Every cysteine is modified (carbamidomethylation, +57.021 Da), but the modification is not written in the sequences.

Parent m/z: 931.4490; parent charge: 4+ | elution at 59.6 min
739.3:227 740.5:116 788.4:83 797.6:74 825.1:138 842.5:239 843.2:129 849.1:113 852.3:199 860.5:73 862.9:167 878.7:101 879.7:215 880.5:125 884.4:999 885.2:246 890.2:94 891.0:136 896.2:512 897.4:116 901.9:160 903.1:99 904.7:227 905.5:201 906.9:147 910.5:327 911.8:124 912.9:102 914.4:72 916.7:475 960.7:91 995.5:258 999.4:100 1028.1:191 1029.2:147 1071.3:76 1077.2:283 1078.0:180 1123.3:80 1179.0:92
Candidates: unassigned

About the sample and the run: Proteolysis: trypsin. Fragmentation used: CID. The fragment scans are low resolution (about ±0.5 m/z).